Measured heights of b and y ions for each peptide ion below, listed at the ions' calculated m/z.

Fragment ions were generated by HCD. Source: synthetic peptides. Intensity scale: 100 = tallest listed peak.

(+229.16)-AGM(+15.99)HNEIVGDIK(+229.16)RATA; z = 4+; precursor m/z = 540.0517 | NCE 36
#1 580.3535: 100 (y9²⁺)
#2 444.7950: 58 (y6²⁺)
#3 636.8955: 55 (y10²⁺)
#4 443.2079: 47 (b6²⁺)
#5 530.8193: 44 (y8²⁺)
#6 701.4168: 43 (y11²⁺)
#7 378.6866: 37 (b5²⁺)
#8 758.4382: 33 (y12²⁺)
#9 505.2642: 23 (b3)
#10 321.6652: 17 (b4²⁺)
#11 358.2288: 12 (b2)
#12 499.7500: 9 (b7²⁺)
#13 502.3085: 6 (y7²⁺)
#14 551.6476: 6 (y13³⁺)
#15 191.1026: 2 (y2)
#16 301.2073: 2 (b1)
#17 388.2530: 2 (y5²⁺)
#18 549.2842: 2 (b8²⁺)
#19 635.3084: 2 (b10²⁺)
#20 418.2408: 1 (y4)
#21 826.9677: 1 (y13²⁺)
#22 1060.6312: 1 (y8)

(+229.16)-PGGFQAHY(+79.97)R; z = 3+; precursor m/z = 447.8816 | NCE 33
#1 441.2659: 100 (b3)
#2 626.2446: 60 (y4)
#3 555.2075: 54 (y3)
#4 588.3343: 52 (b4)
#5 278.1074: 44 (y3²⁺)
#6 418.1486: 36 (y2)
#7 716.3929: 22 (b5)
#8 313.6259: 17 (y4²⁺)
#9 175.1190: 15 (y1)
#10 384.2444: 10 (b2)
#11 787.4300: 10 (b6)
#12 1015.4146: 4 (y8)
#13 377.6552: 2 (y5²⁺)
#14 584.2629: 2 (b8²⁺)
#15 754.3032: 2 (y5)

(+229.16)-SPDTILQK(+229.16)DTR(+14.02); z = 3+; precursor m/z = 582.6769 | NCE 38
#1 290.1823: 100 (y2)
#2 728.9242: 60 (b9²⁺)
#3 317.2022: 19 (b1)
#4 529.2819: 18 (b3)
#5 189.1346: 16 (y1)
#6 715.4142: 16 (y10²⁺)
#7 609.3744: 14 (y8²⁺)
#8 630.3297: 12 (b4)
#9 743.4137: 8 (b5)
#10 671.4108: 4 (b8²⁺)
#11 779.4481: 3 (b10²⁺)
#12 502.3085: 2 (y6²⁺)
#13 762.4671: 2 (y4)
#14 856.4977: 2 (b6)
#15 890.5257: 2 (y5)
#16 1003.6097: 2 (y6)
#17 405.2092: 1 (y3)
#18 666.8879: 1 (y9²⁺)
#19 984.5563: 1 (b7)

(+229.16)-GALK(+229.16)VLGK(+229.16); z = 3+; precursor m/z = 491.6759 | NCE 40
#1 376.2757: 100 (y1)
#2 433.2972: 73 (y2)
#3 546.3813: 71 (y3)
#4 645.4497: 53 (y4)
#5 414.7890: 42 (b4²⁺)
#6 358.2288: 38 (b2)
#7 464.3232: 32 (b5²⁺)
#8 471.3128: 29 (b3)
#9 558.3995: 28 (y6²⁺)
#10 520.8652: 20 (b6²⁺)
#11 287.1917: 19 (b1)
#12 501.8574: 15 (y5²⁺)
#13 549.3760: 12 (b7²⁺)
#14 828.5707: 10 (b4)
#15 593.9180: 9 (y7²⁺)

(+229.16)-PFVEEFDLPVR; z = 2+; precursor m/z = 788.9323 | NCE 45
#1 484.3242: 100 (y4)
#2 175.1190: 65 (y1)
#3 371.2401: 31 (y3)
#4 474.2914: 31 (b2)
#5 573.3598: 17 (b3)
#6 702.4024: 15 (b4)
#7 1093.5403: 14 (b7)
#8 831.4450: 12 (b5)
#9 274.1874: 4 (y2)
#10 746.4196: 3 (y6)
#11 875.4622: 3 (y7)
#12 327.2230: 2 (b1)
#13 599.3511: 2 (y5)
#14 978.5134: 2 (b6)
#15 1004.5048: 2 (y8)
#16 1103.5731: 2 (y9)